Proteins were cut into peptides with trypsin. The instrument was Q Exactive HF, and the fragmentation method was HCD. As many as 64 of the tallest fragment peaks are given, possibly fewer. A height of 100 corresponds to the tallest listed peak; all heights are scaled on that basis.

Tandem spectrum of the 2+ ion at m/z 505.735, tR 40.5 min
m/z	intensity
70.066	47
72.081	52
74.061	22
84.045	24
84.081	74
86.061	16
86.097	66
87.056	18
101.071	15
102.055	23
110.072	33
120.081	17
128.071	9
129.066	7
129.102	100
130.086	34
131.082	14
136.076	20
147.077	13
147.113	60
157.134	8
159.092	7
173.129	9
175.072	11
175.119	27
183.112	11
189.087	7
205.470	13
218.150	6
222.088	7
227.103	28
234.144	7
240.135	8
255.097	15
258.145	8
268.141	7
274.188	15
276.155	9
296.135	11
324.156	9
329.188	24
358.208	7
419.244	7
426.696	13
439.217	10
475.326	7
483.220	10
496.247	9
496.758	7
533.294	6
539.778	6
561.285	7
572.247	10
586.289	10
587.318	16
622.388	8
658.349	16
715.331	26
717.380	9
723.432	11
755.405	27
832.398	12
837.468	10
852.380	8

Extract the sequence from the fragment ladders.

Precursor m/z 505.735 at 2+ works out to 1009.455 Da neutral mass.

Stepping through the y ions from the C-terminus, beginning from water plus a proton (19.018):
y1 147.113: +128.095 = K
y2 276.155: +129.042 = E
y3 439.217: +163.062 = Y
y5 715.331: +276.114 = a gap (could be E + F, in either order)
y6 852.380: +137.049 = H
Subtract the last y ion from the whole peptide (MH+): 158.08 = a gap (could be A + S, or G + T, in either order)

b series read N-terminus first; origin at a proton (1.007):
b? 296.135: +295.128 = an open gap
b? 572.247: +276.112 = a gap (could be E + F, in either order)
Mass difference, last b ion to MH+ minus H2O: 420.21 = an open gap

What the steps support is [158.08]H[276.112]YEK; they leave the rest open.

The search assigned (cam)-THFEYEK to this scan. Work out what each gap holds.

158.08 Da is (cam)-T, whose residues add up to 158.069.
276.112 Da is FE, whose residues add up to 276.111.
Calculated mass 1009.451 Da; observed 1009.455 Da.

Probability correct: 0.85
Peak annotations: 147.113 is y1; 276.155 is y2; 439.217 is y3; 715.331 is y5; 852.380 is y6; 426.696 is y6 2+; 296.135 is b2; 572.247 is b4; 129.102 is y1-H2O; 130.086 is y1-NH3; 258.145 is y2-H2O; 131.082 is a1; 268.141 is a2; 74.061 is imm(T); 84.045 is imm(E-H2O); 84.081 is imm(K-NH3); 102.055 is imm(E); 110.072 is imm(H); 120.081 is imm(F); 136.076 is imm(Y)